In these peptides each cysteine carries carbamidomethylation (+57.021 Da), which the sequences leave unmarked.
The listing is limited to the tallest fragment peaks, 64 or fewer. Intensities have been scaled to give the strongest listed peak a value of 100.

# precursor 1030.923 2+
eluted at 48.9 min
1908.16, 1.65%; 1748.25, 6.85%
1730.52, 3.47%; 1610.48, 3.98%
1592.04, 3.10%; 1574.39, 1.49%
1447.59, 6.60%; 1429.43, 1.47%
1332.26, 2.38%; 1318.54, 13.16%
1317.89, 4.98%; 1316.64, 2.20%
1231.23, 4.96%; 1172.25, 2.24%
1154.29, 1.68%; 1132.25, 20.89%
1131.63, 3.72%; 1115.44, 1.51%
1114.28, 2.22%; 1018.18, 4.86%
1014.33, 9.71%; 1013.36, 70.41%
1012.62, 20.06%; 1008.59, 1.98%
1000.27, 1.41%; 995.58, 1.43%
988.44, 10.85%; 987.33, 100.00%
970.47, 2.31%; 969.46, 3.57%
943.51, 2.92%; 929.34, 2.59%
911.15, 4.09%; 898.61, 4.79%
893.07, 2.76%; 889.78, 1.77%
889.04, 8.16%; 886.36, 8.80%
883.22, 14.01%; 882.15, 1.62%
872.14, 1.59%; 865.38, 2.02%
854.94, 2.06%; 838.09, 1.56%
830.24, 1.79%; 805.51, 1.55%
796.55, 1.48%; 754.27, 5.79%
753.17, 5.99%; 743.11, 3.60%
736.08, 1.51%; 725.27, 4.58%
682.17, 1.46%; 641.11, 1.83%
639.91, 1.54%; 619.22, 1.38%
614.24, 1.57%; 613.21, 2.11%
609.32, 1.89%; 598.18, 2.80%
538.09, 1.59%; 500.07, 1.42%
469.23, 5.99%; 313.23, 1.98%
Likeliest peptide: TYADYESVNECMEGVCK(+6) (99%)
PTMs: a heavy SILAC label on K17
Calculated mass: 2059.8269 Da
Intensity explained: 25%
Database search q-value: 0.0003
Species: Mus musculus
Measured neutral mass: 2059.831 Da
Peak assignments:
* 469.23 = y4
* 598.18 = y5
* 889.04 = y7
* 1018.18 = y8
* 1132.25 = y9
* 1231.23 = y10
* 1318.54 = y11
* 1447.59 = y12
* 1610.48 = y13
* 898.61 = y15²⁺
* 743.11 = b6
* 929.34 = b8
* 1172.25 = b10
* 1332.26 = b11
* 1114.28 = y9-H2O
* 725.27 = b6-H2O
* 911.15 = b8-H2O
* 1154.29 = b10-H2O
* 1730.52 = b15-H2O
* 1115.44 = y9-H2O iso1

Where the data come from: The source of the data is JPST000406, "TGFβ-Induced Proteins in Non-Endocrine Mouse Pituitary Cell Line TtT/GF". In terms of species, the sample is from Mus musculus. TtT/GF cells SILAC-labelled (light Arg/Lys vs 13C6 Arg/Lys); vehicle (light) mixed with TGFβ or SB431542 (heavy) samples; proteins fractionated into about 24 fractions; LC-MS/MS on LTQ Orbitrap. Sample conditions: strain: TtT/GF; material: cultured cells; silac mix: vehicle (light) and TGFβ (heavy); fraction: fraction 1. The peptides come from proteins digested with trypsin. Note that the instrument was LTQ Orbitrap. Fragments were measured at unit resolution, so match them within 0.5 m/z.